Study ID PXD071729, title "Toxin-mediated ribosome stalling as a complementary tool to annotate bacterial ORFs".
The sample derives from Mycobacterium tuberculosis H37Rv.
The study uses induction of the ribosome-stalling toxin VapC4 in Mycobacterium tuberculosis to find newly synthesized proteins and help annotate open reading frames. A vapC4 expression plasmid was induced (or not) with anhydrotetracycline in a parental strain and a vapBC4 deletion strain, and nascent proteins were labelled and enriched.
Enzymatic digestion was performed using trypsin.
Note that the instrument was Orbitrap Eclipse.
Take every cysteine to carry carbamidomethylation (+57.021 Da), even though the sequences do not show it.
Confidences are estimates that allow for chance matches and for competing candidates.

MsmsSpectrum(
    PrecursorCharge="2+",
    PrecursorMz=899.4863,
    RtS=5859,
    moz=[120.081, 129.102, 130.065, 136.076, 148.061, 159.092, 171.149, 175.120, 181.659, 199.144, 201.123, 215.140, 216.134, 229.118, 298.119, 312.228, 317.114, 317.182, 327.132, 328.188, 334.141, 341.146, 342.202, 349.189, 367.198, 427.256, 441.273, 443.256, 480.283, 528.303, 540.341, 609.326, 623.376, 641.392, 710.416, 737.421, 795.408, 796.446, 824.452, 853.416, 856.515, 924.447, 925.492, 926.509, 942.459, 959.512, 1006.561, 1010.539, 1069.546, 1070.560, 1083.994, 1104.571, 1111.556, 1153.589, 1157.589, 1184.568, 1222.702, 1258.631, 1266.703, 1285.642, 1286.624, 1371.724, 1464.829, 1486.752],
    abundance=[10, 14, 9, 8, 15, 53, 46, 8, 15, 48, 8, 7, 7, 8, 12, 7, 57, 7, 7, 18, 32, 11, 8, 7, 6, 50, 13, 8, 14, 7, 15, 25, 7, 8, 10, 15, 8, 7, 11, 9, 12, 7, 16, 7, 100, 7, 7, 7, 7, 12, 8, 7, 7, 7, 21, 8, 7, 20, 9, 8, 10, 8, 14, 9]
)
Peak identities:
148.061,y1 +E
334.141,y2 +W
942.459,y8
1070.560,y9 +K
1157.589,y10 +S
1258.631,y11 +T
1371.724,y12 +I
1486.752,y13 +D
199.144,b2 +VV
312.228,b3 +L
427.256,b4 +D
540.341,b5 +I
641.392,b6 +T
856.515,b8 +SK
1222.702,b12
1464.829,b14 +IE
924.447,y8-H2O
623.376,b6-H2O
710.416,b7-H2O
171.149,a2
201.123,int. LD-CO
215.140,int. IT
216.134,int. SK
229.118,int. LD
317.182,int. TSK
328.188,int. VLD
342.202,int. LDI
367.198,int. PPAT
441.273,int. VLDI
480.283,int. PPATI
609.326,int. PPATIE
159.092,W immonium
Likeliest peptide: VVLDITSKPPATIEWE, firm, 99%
Modifications: none
Molecular formula: C83H132N18O26
Calculated monoisotopic mass: 1796.9560 Da
Share of listed intensity explained: 65%
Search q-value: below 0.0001
Taxon: Mycobacterium tuberculosis
Neutral mass: 1796.958 Da
Residues the ladder does not order: P9-T12, I13-E14